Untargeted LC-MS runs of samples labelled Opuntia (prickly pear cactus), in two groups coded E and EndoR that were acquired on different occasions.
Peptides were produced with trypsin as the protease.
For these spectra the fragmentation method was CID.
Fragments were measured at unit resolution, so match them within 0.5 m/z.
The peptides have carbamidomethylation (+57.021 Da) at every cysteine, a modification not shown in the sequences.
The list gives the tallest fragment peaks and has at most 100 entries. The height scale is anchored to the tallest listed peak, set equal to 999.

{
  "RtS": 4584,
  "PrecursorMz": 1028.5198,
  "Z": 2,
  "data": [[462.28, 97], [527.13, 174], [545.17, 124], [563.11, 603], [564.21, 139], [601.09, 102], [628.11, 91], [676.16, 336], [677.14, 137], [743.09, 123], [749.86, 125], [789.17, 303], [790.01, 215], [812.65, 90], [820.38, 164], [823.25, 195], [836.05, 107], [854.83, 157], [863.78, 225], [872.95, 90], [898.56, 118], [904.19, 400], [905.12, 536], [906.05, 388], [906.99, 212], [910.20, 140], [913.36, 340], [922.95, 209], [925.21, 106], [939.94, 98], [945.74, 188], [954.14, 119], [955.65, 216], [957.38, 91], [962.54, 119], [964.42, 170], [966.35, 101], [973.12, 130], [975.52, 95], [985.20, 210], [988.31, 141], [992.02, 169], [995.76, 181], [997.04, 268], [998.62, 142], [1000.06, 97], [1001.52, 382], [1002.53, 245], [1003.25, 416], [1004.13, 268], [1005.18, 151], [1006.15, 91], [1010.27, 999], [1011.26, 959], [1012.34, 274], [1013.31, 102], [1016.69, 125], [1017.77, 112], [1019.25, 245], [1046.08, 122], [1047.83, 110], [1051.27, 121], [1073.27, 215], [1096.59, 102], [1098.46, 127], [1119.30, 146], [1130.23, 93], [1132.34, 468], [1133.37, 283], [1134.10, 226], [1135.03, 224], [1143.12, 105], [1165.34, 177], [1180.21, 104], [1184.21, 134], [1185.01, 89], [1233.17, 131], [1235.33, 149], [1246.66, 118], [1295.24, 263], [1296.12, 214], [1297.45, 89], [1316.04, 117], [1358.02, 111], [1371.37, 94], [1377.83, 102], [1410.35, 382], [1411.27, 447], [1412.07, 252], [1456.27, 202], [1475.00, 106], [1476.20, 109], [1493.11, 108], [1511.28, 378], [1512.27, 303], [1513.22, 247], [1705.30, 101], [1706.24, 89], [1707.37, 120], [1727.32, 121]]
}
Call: ETVSQTDYEVDLITTLTK, 99%
Formula: C89H146N20O35
Calculated monoisotopic mass: 2055.0259 Da
Precursor mass error: -0.4 ppm
Matched intensity: 31%
Stretches of unproven order: E1-T2, T14-K18
What each peak is:
* 563.11 = y5
* 564.21 = y5 13C
* 628.11 = b6-H2O
* 676.16 = y6
* 677.14 = y6 13C
* 743.09 = b7-H2O
* 789.17 = y7
* 820.38 = y14^2
* 863.78 = y15^2
* 904.19 = y8
* 913.36 = y16^2
* 1003.25 = y9
* 1004.13 = y9 13C
* 1019.25 = parent-H2O^2
* 1132.34 = y10
* 1133.37 = y10 13C
* 1134.10 = b10-H2O
* 1295.24 = y11
* 1296.12 = y11 13C
* 1410.35 = y12
* 1511.28 = y13
* 1512.27 = y13 13C